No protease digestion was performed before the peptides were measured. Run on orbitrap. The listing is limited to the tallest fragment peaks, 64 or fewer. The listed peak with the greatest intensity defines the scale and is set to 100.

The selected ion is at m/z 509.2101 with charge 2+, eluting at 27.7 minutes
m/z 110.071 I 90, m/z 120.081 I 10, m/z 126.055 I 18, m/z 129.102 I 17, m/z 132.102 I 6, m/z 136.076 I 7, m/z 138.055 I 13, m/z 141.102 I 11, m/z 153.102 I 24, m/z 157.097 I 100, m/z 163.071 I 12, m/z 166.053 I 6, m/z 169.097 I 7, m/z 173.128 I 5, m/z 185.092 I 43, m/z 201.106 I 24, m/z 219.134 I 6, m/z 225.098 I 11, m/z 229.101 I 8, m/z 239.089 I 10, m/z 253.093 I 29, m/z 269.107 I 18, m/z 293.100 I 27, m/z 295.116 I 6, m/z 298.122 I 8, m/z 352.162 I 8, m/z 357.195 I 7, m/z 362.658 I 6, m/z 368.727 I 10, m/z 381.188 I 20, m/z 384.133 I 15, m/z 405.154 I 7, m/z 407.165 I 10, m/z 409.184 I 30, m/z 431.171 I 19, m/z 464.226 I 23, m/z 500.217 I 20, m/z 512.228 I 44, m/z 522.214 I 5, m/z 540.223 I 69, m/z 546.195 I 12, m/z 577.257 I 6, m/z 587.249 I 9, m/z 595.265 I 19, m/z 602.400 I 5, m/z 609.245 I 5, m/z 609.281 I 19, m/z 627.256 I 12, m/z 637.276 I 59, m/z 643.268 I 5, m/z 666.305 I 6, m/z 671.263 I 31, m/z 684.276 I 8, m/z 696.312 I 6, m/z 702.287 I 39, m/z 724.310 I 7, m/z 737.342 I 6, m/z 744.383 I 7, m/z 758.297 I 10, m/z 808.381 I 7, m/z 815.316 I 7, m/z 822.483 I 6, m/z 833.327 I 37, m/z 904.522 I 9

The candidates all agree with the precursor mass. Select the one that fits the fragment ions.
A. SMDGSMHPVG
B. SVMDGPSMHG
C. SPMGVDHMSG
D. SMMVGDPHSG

Answer: C (SPMGVDHMSG).

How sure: high
Fragment annotation: 110.07 Imm-H | 157.10 a2 | 163.07 y2 | 185.09 b2 | 298.12 b3-H2O | 352.16 int VDH | 362.66 b7²⁺ | 384.13 int DHM | 409.18 int GVDH | 431.17 y4 | 500.22 int PMGVD | 546.20 y5 | 587.25 b6 | 627.26 y6-H2O | 637.28 int PMGVDH | 684.28 y7-H2O | 696.31 a7 | 702.29 y7 | 724.31 b7 | 815.32 y8-H2O | 833.33 y8